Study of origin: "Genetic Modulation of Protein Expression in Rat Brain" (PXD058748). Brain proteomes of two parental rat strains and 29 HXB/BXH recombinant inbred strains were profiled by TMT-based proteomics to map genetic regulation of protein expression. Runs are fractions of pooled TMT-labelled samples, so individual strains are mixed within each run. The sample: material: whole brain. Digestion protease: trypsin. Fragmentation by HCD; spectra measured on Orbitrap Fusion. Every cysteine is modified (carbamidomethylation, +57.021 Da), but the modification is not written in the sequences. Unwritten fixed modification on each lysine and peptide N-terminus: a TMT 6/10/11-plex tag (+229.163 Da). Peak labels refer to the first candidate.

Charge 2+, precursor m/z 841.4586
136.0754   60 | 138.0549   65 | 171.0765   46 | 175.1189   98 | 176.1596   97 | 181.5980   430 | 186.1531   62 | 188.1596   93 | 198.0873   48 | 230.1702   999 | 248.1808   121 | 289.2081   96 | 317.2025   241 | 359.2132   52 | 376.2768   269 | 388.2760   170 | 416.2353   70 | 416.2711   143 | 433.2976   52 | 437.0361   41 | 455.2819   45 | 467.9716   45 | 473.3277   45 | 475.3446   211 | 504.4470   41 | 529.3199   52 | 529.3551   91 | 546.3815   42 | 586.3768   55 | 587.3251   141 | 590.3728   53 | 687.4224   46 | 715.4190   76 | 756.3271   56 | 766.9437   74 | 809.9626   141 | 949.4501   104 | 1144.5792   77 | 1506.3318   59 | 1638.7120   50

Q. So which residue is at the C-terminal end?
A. K, lysine.

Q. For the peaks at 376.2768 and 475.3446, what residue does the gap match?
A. Gap: 99.0678 | Match: valine (V) | Residue mass: 99.0684

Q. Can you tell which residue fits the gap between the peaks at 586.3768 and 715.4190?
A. Between the peaks lies a gap of 129.0422, matching glutamate (E), for which the residue mass is 129.0426.

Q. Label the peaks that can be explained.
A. 376.28 is y1 | 475.34 is y2 | 590.37 is y3 | 317.20 is b1 | 416.27 is b2 | 529.36 is b3 | 586.38 is b4 | 715.42 is b5 | 289.21 is a1 | 388.28 is a2 | 687.42 is a5 | 230.17 is cleaved tag

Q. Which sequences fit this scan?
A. SVLGEM[+15.9949]ETDVK (confidence 99%)

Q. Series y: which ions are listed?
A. y1, y2 and y3.